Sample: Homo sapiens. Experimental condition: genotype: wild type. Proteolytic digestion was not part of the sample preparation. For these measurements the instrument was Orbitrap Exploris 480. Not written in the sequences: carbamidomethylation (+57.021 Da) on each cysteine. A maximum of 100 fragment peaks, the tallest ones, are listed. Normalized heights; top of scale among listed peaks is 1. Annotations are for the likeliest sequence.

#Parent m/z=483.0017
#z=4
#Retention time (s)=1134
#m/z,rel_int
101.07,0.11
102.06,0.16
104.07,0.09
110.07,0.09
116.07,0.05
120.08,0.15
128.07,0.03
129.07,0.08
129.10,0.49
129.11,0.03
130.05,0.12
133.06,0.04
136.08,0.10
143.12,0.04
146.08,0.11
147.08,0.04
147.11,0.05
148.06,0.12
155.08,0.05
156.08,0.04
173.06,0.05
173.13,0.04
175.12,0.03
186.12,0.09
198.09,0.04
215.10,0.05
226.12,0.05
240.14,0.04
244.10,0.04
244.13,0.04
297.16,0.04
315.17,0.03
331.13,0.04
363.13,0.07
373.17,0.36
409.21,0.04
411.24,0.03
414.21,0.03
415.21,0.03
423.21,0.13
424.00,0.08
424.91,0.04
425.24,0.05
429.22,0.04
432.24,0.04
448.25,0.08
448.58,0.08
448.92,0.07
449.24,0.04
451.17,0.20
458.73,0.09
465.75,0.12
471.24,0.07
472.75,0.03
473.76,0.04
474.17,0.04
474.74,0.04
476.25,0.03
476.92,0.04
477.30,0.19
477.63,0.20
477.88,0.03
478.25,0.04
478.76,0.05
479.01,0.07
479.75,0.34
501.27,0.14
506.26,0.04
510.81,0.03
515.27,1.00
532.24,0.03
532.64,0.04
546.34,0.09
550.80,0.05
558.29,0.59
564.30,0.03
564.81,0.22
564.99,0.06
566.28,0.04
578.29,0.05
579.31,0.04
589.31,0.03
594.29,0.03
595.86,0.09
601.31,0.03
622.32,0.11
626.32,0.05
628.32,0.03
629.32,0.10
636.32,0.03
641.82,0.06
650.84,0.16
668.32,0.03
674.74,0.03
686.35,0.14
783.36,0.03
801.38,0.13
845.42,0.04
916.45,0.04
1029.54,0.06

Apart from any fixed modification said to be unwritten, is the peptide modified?
No, nothing to report.

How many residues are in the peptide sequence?
Number of residues: 20.

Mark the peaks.
ion	m/z
y1 +E	148.06
y4 +PGA	373.17
y5 +K	501.27
y7 +AG	629.32
y8 +G	686.35
y9 +D	801.38
y13++	578.29
b2 +KG	186.12
b3 +E	315.17
b5 +SR	558.29
b8 +SEA	845.42
b8++	423.21
b9++ +L	479.75
b10 +A	1029.54
b10++	515.27
b11++ +V	564.81
b12++ +D	622.32
b12+++	415.21
b13++ +G	650.84
y1-H2O	130.05
y9-H2O	783.36
b3-H2O	297.16
b8-H2O++	414.21
b9-NH3++	471.24
b10-H2O++	506.26
b13-H2O++	641.82
int. GA-CO	101.07
int. GA	129.07
int. PG	155.08
int. DG	173.06
int. VD	215.10
int. PGA	226.12
int. DGA	244.10
Imm-E	102.06
Imm-R	129.11

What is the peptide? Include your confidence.
KGESRSEALAVDGAGKPGAE [99%]

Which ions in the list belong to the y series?
y1, y4, y5, y7, y8, y9 and y13.

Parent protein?
Chromogranin-A (CHGA, P10645), residues 267 to 286.

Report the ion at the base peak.
m/z 515.27 is labelled b10++, which refers to the first 10 residues (KGESRSEALA), charge 2+.

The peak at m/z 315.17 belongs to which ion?
m/z 315.17 is due to b3, that is, the first 3 residues (KGE), charge 1+.